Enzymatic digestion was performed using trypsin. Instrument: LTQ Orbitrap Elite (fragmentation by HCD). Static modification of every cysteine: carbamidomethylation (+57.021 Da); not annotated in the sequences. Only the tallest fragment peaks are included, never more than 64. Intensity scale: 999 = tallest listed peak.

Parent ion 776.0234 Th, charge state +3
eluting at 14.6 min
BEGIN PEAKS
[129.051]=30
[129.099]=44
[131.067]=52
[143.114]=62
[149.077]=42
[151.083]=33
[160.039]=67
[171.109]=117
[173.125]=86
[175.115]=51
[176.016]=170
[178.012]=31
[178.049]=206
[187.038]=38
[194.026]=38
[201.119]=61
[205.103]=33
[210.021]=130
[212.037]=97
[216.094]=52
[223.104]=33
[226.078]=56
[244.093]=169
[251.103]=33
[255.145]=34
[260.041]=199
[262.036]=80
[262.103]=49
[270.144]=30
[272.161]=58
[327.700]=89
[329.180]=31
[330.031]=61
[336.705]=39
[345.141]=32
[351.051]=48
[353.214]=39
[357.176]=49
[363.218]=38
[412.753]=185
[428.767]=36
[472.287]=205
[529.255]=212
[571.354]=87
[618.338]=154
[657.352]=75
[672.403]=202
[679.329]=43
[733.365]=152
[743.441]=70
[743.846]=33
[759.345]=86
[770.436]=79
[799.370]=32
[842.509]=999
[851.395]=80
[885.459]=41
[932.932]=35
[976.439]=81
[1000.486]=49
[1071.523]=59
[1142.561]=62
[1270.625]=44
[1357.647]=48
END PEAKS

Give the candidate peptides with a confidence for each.
SSSISYSQESGAAADDIKPCPR
Est. probability: 99%

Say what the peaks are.
244.093 b3-H2O, 255.145 y2-NH3, 262.103 b3, 329.180 y5 2+, 345.141 int SQE, 357.176 b4-H2O, 529.255 y4, 657.352 y5, 679.329 y13 2+, 743.846 y14 2+, 770.436 y6, 799.370 y15-NH3 2+, 851.395 y16 2+, 885.459 y7, 932.932 y17 2+, 976.439 y18 2+, 1000.486 y8, 1071.523 y9, 1142.561 y10, 1270.625 y12, 1357.647 y13

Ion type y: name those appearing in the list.
y4, y5, y6, y7, y8, y9, y10, y12, y13, y14, y16, y17 and y18.

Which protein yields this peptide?
E3 ubiquitin-protein ligase RNF19A (Rnf19a, P50636), residues 282 to 303.